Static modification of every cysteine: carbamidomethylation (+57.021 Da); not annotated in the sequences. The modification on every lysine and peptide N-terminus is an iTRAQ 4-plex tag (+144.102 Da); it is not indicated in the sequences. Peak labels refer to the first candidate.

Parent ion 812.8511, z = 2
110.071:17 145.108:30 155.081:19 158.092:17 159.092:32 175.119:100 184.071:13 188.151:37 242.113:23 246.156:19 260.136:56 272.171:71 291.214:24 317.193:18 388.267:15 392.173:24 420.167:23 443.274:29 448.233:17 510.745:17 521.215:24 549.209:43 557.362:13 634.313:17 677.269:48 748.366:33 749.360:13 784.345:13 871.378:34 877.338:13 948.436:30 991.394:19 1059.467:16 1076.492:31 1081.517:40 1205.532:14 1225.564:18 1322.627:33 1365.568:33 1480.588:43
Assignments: y(1) (175.119); b(1) (260.136); b(4) (677.269); b(3) (549.209); y(11) (1365.568); imm(W) (159.092); y(9) (1076.492); y(8) (948.436); cleaved tag (145.108); a(2) (392.173); a(3) (521.215); b(2) (420.167); b(7) (991.394); y(2) (246.156); y(3) (317.193); y(4) (448.233); y(1)-NH3 (158.092); y(5) (634.313); y(9)-NH3 (1059.467); y(10) (1205.532)
Candidate: DCEQAENWMAAR (confidence 99%)
Modified residues: only the fixed ones | Chemical formula: C63[13C]3H101N20[15N]O23S2 | Theoretical neutral mass: 1623.6892 Da | Error: -0.9 ppm | Explained intensity: 54% | Cleavages seen: 9 of 11 | Organism: Mus musculus | Observed mass: 1623.688 Da

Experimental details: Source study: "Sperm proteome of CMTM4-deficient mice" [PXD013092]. Organism: Mus musculus. Recorded for this sample: material: sperm; itraq mix: Cmtm4 knockout and wild type. Peptides were produced with trypsin as the protease. Spectra were acquired on Q Exactive.